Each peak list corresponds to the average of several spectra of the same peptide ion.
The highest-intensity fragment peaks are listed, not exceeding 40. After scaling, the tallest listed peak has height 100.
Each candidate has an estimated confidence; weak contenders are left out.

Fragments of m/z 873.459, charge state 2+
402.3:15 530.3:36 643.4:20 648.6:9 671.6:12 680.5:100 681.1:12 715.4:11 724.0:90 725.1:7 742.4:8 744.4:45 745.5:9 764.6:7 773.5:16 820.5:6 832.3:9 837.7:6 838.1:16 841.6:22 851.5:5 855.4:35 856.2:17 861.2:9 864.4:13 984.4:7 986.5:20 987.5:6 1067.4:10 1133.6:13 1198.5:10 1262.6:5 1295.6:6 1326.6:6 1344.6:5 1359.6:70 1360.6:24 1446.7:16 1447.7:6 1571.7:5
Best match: LSVSPEM[Oxidation]LETLQNLR (99%)
PTMs: oxidation on M7 | Monoisotopic mass: 1744.9029 Da | Intensity explained: 79% | Protein: Phosphomannomutase (pmm1, Q9UTJ2) | Protein's organism: Schizosaccharomyces pombe | Stretches of unproven order: L1-S2, L8-E9, N13-L14
Marked peaks:
402.3 15 y3
530.3 36 y4
643.4 20 y5
648.6 9 unknown
671.6 12 unknown
680.5 100 y11++
681.1 12 unknown
715.4 11 unknown
724.0 90 y12++
725.1 7 unknown
742.4 8 b7-H2O
744.4 45 y6
745.5 9 y6 isotope
764.6 7 y13-H2O++
773.5 16 y13++
820.5 6 unknown
832.3 9 unknown
837.7 6 unknown
838.1 16 unknown
841.6 22 unknown
851.5 5 unknown
855.4 35 b8-H2O
856.2 17 unknown
861.2 9 unknown
864.4 13 prec-H2O++
984.4 7 b9-H2O
986.5 20 y8
987.5 6 y8 isotope
1067.4 10 unknown
1133.6 13 y9
1198.5 10 b11-H2O
1262.6 5 y10
1295.6 6 unknown
1326.6 6 b12-H2O
1344.6 5 b12
1359.6 70 y11
1360.6 24 y11 isotope
1446.7 16 y12
1447.7 6 y12 isotope
1571.7 5 b14

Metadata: The sample is from Schizosaccharomyces pombe. Fragmentation | CID. The fragment scans are low resolution (about ±0.5 m/z).